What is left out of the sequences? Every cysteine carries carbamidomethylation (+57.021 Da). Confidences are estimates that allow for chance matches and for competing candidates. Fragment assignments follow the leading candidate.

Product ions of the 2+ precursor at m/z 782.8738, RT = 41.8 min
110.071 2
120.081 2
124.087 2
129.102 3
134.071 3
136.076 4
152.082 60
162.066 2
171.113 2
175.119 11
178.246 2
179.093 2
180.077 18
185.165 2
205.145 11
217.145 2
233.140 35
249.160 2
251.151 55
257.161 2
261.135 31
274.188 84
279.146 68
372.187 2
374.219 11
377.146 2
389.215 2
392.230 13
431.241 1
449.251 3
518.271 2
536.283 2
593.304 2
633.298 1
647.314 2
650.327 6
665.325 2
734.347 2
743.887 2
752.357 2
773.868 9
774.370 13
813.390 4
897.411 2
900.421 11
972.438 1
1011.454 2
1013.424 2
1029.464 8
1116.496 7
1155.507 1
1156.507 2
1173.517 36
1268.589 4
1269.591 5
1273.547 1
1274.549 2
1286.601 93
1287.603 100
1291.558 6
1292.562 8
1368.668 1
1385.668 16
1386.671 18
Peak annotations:
175.119  y1
274.188  y2
389.215  y3
593.304  y5
650.327  y6
813.390  y7
900.421  y8
1116.496  y10
1173.517  y11
1286.601  y12
1385.668  y13
180.077  b1
279.146  b2
392.230  b3
449.251  b4
536.283  b5
665.325  b6
752.357  b7
972.438  b9
1029.464  b10
1291.558  b12
257.161  y2-NH3
372.187  y3-NH3
633.298  y6-NH3
1155.507  y11-H2O
1268.589  y12-H2O
261.135  b2-H2O
374.219  b3-H2O
431.241  b4-H2O
518.271  b5-H2O
647.314  b6-H2O
734.347  b7-H2O
897.411  b8-H2O
1011.454  b10-H2O
1273.547  b12-H2O
152.082  a1
251.151  a2
773.868  prec-H2O++
171.113  internal-LG
377.146  internal-GGFD
110.071  immonium H
120.081  immonium F
136.076  immonium Y
774.370  prec-H2O++ iso1
1156.507  y11-H2O iso1
1269.591  y12-H2O iso1
1274.549  b12-H2O iso1
1287.603  y12 iso1
1292.562  b12 iso1
1386.671  y13 iso1
Peptide candidates:
1. [+42.0106]-HVLGSESYGGFDVR (85%)
Modified residues: acetylation on the N-terminus
Molecular formula: C69H101N19O23
Matched intensity: 91%
Cleavages seen: 13 of 13
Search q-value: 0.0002

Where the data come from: The sample comes from Prevotella intermedia ATCC 25611 = DSM 20706. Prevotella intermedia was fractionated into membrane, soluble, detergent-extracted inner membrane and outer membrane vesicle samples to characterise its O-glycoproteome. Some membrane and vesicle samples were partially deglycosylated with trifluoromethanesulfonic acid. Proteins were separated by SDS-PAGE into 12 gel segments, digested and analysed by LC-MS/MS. Sample details: strain: ATCC 25611. Digest: trypsin. Run on Orbitrap Fusion Lumos.